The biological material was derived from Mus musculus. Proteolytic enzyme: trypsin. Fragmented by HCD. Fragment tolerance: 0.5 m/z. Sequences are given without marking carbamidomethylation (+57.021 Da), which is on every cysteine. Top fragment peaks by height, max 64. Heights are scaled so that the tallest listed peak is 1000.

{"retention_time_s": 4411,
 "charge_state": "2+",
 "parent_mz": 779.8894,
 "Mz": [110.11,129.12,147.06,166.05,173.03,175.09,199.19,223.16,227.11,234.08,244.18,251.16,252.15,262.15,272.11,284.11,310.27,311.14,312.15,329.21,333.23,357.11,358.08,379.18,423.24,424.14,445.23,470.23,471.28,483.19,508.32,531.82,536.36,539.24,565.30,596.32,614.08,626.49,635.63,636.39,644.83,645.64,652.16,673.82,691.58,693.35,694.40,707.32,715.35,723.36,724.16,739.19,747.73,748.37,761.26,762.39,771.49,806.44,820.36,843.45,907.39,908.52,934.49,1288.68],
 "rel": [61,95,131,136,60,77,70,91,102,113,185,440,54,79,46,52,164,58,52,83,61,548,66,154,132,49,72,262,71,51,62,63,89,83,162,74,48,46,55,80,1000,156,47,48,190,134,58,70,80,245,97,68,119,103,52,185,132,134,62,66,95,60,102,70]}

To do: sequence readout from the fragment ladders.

Precursor record: m/z 779.8894 | charge 2+ | neutral mass 1557.764 Da.

y series, C-terminal end first, starting from the mass of water plus a proton (19.018):
y1 147.06: +128.04 = K/Q
y2 262.15: +115.09 = D
y3 333.23: +71.08 = A
y? 707.32: +374.09 = unidentified residues
y? 820.36: +113.04 = L/I
y? 907.39: +87.03 = S
Between the last y ion and the whole peptide (MH+): 651.38 = unidentified residues

Take a proton (1.007) as the start and read the b series from the N-terminus:
b2 251.16: +250.15 = a gap consistent with H + L/I, or S + Y
b3 379.18: +128.02 = K/Q
b4 539.24: +160.06 = C(+57.02)
b5 652.16: +112.92 = L/I
b6 739.19: +87.03 = S

Together the steps give <gap 250.15>(K/Q)CLSL<gap 374.09>AD(K/Q), with each open stretch written as its mass. L stands for leucine or isoleucine, which have the same mass.

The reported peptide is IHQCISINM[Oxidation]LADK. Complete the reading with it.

250.15 Da is IH, whose residues add up to 250.143.
374.09 Da is NM[Oxidation]L, whose residues add up to 374.162.
Peptide mass: 1557.764 Da (calculated).

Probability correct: 0.99
Fragment matches: immonium H = 110.11, y1-H2O = 129.12, y1 = 147.06, a2 = 223.16, y2-H2O = 244.18, b2 = 251.16, y2 = 262.15, y3 = 333.23, b3 = 379.18, b4 = 539.24, b5 = 652.16, y6 = 707.32, y12++ = 723.36, b6 = 739.19, y7 = 820.36, y8 = 907.39, y8 isotope = 908.52